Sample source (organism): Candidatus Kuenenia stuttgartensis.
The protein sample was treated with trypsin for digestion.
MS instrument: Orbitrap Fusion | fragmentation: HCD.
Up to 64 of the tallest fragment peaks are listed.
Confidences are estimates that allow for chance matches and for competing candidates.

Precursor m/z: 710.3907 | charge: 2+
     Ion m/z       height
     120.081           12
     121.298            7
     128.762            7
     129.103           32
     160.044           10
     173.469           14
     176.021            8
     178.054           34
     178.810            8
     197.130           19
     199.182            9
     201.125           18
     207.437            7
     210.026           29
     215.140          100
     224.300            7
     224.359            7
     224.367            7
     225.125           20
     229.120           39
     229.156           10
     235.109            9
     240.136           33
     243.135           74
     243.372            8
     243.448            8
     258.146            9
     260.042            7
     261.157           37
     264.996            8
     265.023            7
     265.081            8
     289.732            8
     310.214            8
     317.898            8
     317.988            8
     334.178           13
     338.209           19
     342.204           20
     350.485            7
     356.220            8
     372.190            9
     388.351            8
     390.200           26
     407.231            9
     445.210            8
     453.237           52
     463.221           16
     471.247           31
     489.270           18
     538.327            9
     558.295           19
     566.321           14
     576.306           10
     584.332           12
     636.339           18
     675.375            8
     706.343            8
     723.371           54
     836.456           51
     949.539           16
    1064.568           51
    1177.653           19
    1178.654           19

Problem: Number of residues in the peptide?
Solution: 12 residues.

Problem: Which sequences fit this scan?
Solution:
* ELIDIISFVEKN | very strong, 99%

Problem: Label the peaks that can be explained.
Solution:
215.140	a2
243.135	b2
723.371	y6
453.237	b4-H2O
836.456	y7
1064.568	y9
229.120	ID internal
261.157	y2
240.136	EK-H2O internal
471.247	b4
390.200	y3
225.125	b2-H2O
342.204	LID internal
1178.654	y10 13C
338.209	b3-H2O
1177.653	y10
489.270	y4
636.339	y5
201.125	IS internal
949.539	y8
463.221	SFVE internal
566.321	b5-H2O
334.178	SFV internal
120.081	imm. F
584.332	b5
258.146	EK internal
372.190	y3-H2O
235.109	SF internal
706.343	y6-NH3
356.220	b3

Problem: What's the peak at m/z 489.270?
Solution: The peak at m/z 489.270 is the ion y4, which here means the last 4 residues (VEKN), charge 1+.

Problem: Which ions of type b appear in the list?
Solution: b2, b3, b4 and b5.

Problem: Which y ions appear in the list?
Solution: y2, y3, y4, y5, y6, y7, y8, y9 and y10.

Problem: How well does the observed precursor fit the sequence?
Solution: theoretical_mz=710.3901; error=+0.8 ppm.